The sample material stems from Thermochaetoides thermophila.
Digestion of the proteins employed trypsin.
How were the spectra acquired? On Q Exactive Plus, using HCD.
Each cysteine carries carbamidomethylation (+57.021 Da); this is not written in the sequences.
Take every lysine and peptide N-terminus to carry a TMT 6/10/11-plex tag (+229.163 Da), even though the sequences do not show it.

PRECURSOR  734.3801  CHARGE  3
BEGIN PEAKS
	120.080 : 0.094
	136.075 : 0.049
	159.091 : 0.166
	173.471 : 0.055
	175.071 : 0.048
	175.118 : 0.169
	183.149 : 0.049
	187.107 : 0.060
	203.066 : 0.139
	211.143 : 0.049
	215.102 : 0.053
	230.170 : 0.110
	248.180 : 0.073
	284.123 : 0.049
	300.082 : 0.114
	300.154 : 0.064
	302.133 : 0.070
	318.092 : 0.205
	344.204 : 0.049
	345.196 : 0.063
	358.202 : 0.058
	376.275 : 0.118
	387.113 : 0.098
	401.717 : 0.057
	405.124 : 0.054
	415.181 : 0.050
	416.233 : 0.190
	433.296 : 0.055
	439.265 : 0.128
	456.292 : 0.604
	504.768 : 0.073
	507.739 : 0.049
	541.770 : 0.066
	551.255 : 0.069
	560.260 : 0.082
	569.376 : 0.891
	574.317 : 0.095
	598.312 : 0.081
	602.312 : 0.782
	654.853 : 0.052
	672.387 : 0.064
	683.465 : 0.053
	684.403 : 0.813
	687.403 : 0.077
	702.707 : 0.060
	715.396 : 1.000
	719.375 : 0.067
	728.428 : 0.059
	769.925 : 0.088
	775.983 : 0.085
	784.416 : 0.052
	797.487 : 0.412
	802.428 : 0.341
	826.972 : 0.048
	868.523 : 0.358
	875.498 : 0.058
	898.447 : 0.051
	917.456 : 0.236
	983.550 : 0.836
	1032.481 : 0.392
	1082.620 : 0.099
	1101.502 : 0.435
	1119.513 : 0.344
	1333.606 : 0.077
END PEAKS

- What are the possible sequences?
  DAWLSDDSVDALDLPLAR
Conf.: firm
Next best: none in contention

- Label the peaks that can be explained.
  159.091 imm. W, 175.071 int(SD-28), 175.118 y1, 183.149 int(LP-28), 187.107 int(SV), 203.066 int(SD), 211.143 int(LP), 215.102 int(VD), 230.170 whole tag, 284.123 int(DSV-18), 300.082 int(SDD-18), 300.154 int(DAL), 302.133 int(DSV), 318.092 int(SDD), 345.196 b1, 405.124 int(SDDS), 415.181 int(DALD), 416.233 b2, 439.265 y4-17, 456.292 y4, 569.376 y5, 574.317 a3, 602.312 b3, 684.403 y6, 687.403 a4, 715.396 b4, 784.416 b5-18, 797.487 y7, 802.428 b5, 868.523 y8, 917.456 b6, 983.550 y9, 1032.481 b7, 1082.620 y10, 1101.502 b8-18, 1119.513 b8, 1333.606 b10

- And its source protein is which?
  pyridoxal kinase (CTHT_0061020, G0SF71, Chaetomium thermophilum), residues 280 to 297.

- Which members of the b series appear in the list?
  b1, b2, b3, b4, b5, b6, b7, b8 and b10.